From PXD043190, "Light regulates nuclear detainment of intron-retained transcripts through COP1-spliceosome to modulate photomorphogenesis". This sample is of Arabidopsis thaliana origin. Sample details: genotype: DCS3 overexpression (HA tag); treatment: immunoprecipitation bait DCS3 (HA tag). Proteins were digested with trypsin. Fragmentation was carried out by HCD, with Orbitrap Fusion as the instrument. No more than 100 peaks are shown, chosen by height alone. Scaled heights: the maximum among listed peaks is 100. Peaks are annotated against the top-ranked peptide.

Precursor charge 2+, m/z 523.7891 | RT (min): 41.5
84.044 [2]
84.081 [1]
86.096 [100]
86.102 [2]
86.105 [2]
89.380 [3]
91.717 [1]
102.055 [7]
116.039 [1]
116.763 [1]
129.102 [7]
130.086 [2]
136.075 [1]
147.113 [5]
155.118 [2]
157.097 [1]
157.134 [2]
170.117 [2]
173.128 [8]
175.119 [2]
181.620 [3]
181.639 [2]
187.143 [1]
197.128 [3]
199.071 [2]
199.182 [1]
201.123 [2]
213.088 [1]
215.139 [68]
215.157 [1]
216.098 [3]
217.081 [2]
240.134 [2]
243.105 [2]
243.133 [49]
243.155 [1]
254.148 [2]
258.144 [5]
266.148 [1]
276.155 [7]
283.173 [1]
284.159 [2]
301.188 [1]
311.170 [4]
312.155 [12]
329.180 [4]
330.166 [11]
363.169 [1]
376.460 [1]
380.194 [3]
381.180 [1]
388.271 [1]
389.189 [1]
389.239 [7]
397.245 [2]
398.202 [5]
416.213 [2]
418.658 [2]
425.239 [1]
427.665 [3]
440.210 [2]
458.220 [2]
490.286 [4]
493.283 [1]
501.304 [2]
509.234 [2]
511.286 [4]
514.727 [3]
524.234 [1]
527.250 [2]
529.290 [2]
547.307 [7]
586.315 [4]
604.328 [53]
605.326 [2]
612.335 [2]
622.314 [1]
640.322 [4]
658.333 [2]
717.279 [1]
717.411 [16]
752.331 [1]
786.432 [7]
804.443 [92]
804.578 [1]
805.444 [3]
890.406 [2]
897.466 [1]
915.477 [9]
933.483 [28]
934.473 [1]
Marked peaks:
| m/z | ion |
|---|---|
| 147.113 | y1+ +K |
| 276.155 | y2+ +E |
| 389.239 | y3+ +L |
| 490.286 | y4+ +T |
| 547.307 | y5+ +G |
| 604.328 | y6+ +G |
| 717.411 | y7+ +I |
| 804.443 | y8+ +S |
| 933.483 | y9+ +E |
| 243.133 | b2+ +IE |
| 330.166 | b3+ +S |
| 658.333 | b7+ |
| 129.102 | y1-H2O+ |
| 130.086 | y1-NH3+ |
| 258.144 | y2-H2O+ |
| 586.315 | y6-H2O+ |
| 786.432 | y8-H2O+ |
| 915.477 | y9-H2O+ |
| 312.155 | b3-H2O+ |
| 425.239 | b4-H2O+ |
| 640.322 | b7-H2O+ |
| 215.139 | a2+ |
| 173.128 | int. SI-CO |
| 199.071 | int. ES-H2O |
| 201.123 | int. SI |
| 216.098 | int. GGT |
| 217.081 | int. ES |
| 329.180 | int. IGGT |
| 84.044 | immonium E-H2O |
| 84.081 | immonium K-NH3 |
| 86.096 | immonium L/I |
| 102.055 | immonium E |
| 605.326 | y6+ isotope |
| 805.444 | y8+ isotope |
Leading candidate: IESIGGTLEK [0.99]
Precursor error: -1.8 ppm | Observed mass: 1045.564 Da